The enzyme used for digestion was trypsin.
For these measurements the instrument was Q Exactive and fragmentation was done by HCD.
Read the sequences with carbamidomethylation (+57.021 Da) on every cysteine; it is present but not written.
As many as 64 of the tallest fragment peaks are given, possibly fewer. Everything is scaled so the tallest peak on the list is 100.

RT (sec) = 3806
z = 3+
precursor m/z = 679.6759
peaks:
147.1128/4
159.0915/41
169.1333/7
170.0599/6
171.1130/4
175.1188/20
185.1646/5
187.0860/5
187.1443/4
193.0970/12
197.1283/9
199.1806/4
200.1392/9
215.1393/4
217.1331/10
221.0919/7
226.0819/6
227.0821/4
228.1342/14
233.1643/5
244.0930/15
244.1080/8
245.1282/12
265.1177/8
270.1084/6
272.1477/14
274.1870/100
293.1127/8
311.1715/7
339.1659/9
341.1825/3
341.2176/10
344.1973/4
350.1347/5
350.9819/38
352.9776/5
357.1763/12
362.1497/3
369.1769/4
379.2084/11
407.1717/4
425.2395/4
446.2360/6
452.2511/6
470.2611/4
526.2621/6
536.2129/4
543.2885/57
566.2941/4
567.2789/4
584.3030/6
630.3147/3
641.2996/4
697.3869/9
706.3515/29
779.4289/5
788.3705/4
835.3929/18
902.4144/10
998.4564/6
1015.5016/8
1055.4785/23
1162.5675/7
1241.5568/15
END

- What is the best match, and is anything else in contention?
  ENLLNLVWGYEYPGDVR, 99%

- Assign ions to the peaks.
  159.0915 (imm W); 175.1188 (y1); 193.0970 (internal-GY-CO); 200.1392 (internal-NL-CO); 221.0919 (internal-GY); 226.0819 (b2-H2O); 228.1342 (internal-NL); 244.0930 (b2); 244.1080 (internal-WG); 265.1177 (internal-YE-CO); 270.1084 (internal-PGD); 272.1477 (y5²⁺); 274.1870 (y2); 293.1127 (internal-YE); 339.1659 (b3-H2O); 341.2176 (internal-NLL); 350.1347 (internal-GYE); 357.1763 (b3); 369.1769 (internal-PGDV); 407.1717 (internal-WGY); 446.2360 (y4); 452.2511 (b4-H2O); 470.2611 (b4); 526.2621 (y5-NH3); 536.2129 (internal-WGYE); 543.2885 (y5); 566.2941 (b5-H2O); 567.2789 (b5-NH3); 584.3030 (b5); 697.3869 (b6); 706.3515 (y6); 779.4289 (b7-NH3); 835.3929 (y7); 998.4564 (y8); 1055.4785 (y9); 1241.5568 (y10)
Likely co-fragmented peptide: VPFINFFDGFR [z=2] - 197.1283 (b2); 344.1973 (b3); 379.2084 (y3); 641.2996 (y5); 788.3705 (y6); 902.4144 (y7); 1015.5016 (y8); 1162.5675 (y9)